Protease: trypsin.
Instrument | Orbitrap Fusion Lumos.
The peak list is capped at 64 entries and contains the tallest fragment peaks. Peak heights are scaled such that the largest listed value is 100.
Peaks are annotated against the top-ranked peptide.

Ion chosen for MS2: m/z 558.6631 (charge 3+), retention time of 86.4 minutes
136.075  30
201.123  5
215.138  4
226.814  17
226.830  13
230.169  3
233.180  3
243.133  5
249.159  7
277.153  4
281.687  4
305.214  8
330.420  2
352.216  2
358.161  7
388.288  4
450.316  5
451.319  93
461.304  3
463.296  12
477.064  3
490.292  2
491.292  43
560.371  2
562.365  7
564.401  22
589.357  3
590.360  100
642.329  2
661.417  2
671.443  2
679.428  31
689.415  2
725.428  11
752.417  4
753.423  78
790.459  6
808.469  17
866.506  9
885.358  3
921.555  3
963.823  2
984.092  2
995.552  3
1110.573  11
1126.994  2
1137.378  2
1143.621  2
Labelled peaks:
immonium Y 136.075
int LE-CO 215.138
int LE 243.133
int YL-CO 249.159
int YL 277.153
whole tag 305.214
int LED 358.161
y1 451.319
a1 463.296
b1 491.292
a2 562.365
y2 564.401
b2 590.360
y3-H2O 661.417
y3 679.428
a3 725.428
b3 753.423
y4-H2O 790.459
y4 808.469
b4 866.506
y5 921.555
b5 995.552
b6 1110.573
Assignment: [TMTpro]-WVYLEDLK[TMTpro] (very strong, 99%)
Mods: a TMTpro tag on the N-terminus and a TMTpro tag on K8 | Elemental formula: C68[13C]14H126N12[15N]4O20 | Calculated mass: 1672.9685 Da | Precursor error: -0.6 ppm | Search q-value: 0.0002 | Measured neutral mass: 1672.967 Da